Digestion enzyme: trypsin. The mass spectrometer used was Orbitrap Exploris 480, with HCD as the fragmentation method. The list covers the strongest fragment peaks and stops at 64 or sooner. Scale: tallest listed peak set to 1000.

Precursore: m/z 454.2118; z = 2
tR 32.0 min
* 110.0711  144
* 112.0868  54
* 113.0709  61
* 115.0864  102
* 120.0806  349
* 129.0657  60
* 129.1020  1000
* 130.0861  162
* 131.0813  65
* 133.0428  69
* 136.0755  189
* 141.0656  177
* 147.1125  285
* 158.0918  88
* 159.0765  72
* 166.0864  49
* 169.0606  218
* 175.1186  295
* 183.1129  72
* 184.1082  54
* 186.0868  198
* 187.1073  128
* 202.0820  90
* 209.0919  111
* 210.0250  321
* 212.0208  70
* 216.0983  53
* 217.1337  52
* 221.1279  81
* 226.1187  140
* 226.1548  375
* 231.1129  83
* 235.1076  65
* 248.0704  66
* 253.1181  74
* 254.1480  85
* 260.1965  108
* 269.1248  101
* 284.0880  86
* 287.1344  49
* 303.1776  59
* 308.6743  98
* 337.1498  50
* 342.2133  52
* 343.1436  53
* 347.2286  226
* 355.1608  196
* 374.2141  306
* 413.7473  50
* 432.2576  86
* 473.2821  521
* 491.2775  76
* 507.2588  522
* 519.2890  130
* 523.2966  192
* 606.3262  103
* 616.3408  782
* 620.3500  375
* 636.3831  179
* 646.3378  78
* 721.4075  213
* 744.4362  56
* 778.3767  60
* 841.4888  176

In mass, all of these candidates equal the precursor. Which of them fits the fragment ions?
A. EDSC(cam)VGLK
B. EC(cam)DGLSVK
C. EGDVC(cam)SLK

Answer C: EGDVC(cam)SLK.

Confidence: 99%
Ions assigned:
y1 147.11
y2 260.20
y3 347.23
y4 507.26
y5 606.33
y7 778.38
y1-H2O 129.10
y1-NH3 130.09
b2-H2O 169.06
b3-H2O 284.09
a2 159.08
imm C(cam) 133.04